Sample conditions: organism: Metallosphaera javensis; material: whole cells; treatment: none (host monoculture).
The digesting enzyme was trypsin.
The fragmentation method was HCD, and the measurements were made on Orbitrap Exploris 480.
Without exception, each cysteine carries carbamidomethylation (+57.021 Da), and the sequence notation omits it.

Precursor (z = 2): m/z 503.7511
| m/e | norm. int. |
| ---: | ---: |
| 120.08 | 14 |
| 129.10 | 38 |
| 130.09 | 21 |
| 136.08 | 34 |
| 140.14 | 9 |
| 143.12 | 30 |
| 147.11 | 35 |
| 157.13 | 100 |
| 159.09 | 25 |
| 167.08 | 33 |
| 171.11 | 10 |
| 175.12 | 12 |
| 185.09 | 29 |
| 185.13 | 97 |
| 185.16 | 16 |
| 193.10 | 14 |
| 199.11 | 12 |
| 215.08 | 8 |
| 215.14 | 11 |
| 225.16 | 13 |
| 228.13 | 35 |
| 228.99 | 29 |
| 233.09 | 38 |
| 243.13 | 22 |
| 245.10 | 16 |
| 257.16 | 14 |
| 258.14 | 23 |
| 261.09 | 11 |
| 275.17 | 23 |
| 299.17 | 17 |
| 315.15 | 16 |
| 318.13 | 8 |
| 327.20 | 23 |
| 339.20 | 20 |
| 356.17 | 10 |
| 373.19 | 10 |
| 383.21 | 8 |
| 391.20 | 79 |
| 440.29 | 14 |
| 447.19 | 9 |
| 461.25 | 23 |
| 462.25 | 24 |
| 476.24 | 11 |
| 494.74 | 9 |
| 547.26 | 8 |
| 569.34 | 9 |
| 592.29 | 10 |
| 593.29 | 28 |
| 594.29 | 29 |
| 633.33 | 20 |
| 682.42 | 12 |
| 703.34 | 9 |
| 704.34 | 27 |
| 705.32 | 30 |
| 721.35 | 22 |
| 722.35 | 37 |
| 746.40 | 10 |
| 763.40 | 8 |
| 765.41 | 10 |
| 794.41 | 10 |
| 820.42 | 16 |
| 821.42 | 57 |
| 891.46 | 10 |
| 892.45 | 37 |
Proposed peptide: EMIELPM(ox)K
Conf.: 95%
Modifications: oxidation on M7
Formula: C43H75N9O14S2
Share of listed intensity explained: 21%
Bond coverage: 4 of 7
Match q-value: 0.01
Neutral mass: 1005.488 Da
Identified fragments: y1-H2O (129.10), y1-NH3 (130.09), y1 (147.11), a2 (233.09), b2 (261.09), y3-CH4SO (327.20), b3-H2O (356.17), y3-H2O (373.19), y3 (391.20), y4-CH4SO (440.29), parent-H2O²⁺ (494.74), y5 (633.33)